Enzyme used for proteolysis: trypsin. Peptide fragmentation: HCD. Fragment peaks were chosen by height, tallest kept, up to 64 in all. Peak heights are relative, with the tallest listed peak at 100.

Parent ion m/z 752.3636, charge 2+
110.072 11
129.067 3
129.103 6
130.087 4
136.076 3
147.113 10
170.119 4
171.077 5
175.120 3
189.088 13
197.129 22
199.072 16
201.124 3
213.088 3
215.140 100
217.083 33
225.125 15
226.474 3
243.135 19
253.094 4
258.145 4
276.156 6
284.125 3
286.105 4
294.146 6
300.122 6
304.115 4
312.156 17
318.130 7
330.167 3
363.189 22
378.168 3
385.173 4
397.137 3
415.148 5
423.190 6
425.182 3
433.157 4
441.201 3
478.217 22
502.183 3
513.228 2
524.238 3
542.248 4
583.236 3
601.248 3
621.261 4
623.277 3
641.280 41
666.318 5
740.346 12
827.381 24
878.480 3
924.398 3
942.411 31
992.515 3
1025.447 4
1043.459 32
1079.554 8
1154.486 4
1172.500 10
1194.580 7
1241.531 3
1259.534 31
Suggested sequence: ATHDSNSEVGAIFR (prob. 0.90)
Molecular formula: C63H98N20O23
Monoisotopic mass: 1502.7114 Da
Error: +0.8 ppm
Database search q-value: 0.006
Order not shown by the fragments: A1-T2, S7-F13
Peak annotations: y1+ +R (175.120), y8+ (878.480), y9+ +N (992.515), y10+ +S (1079.554), y11+ +D (1194.580), y12++ +H (666.318), b4+ (425.182), imm(H) (110.072)
Likely also present: ELSETDSVYDSEK [z=2] - y1+ (147.113), b2+ (243.135), y2+ (276.156), b3+ (330.167), y3+ (363.189), y4+ (478.217), y5+ (641.280), y6+ (740.346), y7+ (827.381), y8+ (942.411), y9+ (1043.459), y10+ (1172.500), y11+ (1259.534)